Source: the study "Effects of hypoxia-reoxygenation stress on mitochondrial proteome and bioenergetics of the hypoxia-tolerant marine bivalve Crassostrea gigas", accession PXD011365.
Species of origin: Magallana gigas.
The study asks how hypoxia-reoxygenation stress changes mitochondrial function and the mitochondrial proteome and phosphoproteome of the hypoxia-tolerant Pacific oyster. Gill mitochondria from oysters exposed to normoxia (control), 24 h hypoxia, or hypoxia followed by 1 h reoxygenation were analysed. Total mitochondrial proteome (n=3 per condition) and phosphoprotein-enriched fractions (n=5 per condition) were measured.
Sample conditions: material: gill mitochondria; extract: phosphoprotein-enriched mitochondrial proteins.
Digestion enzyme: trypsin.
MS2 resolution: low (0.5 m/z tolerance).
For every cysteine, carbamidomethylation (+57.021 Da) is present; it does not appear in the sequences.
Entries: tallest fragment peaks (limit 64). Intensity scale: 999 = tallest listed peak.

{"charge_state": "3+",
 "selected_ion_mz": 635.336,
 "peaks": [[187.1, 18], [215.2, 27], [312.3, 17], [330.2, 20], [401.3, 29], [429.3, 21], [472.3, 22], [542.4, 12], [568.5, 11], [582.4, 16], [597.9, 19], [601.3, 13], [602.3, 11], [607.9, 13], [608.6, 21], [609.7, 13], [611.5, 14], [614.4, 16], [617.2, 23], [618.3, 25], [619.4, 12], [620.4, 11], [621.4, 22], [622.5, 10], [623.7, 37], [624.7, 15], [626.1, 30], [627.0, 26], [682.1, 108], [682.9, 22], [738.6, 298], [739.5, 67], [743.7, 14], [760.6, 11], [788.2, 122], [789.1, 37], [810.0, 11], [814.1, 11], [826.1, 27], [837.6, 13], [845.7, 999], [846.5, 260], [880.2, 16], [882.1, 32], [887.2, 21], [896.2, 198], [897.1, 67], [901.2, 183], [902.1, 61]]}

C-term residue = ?
Residue: arginine (R).

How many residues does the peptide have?
16 residues in total.

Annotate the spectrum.
- 617.2: y5
- 682.1: y11²⁺
- 738.6: y12²⁺ +I
- 845.7: y14²⁺ +DV
- 896.2: y15²⁺ +T
- 215.2: b2 +LT
- 330.2: b3 +D
- 429.3: b4 +V
- 401.3: a4
- 788.2: y13²⁺ or b14-H2O²⁺

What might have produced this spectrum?
LTDVINLYLELM(+15.99)SAHR
How sure: 0.99